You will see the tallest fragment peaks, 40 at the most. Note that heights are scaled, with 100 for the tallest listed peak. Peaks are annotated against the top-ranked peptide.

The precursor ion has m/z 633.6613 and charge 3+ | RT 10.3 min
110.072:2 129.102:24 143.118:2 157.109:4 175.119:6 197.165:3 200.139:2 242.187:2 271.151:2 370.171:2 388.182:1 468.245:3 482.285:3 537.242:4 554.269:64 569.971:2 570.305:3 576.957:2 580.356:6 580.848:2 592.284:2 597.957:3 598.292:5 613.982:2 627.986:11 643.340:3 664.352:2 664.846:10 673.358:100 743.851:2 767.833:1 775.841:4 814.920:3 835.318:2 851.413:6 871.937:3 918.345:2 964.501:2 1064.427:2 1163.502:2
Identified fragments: [(175.12, "y1 +R"), (851.41, "y7"), (964.50, "y8 +I"), (673.36, "y11++ +PQR"), (814.92, "y14++ +PAD"), (871.94, "y15++ +N"), (271.15, "b2 +RN"), (554.27, "b5 +PAD"), (468.25, "b8++ +PQR"), (157.11, "y1-H2O"), (664.35, "y11-H2O++"), (537.24, "b5-NH3"), (664.85, "b12-H2O++"), (627.99, "prec-NH3+++"), (110.07, "immonium H")]
Call: RNPADPQRIPSNPSH(cam)R
Reliability: speculative, 35%
Alternatives: another sequence or form, fair, 65%
Precursor neutral mass: 1897.962 Da

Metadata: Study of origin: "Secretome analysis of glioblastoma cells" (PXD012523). This sample is of Homo sapiens origin. Proteins were digested with trypsin. MS/MS on Q Exactive, fragmentation by HCD.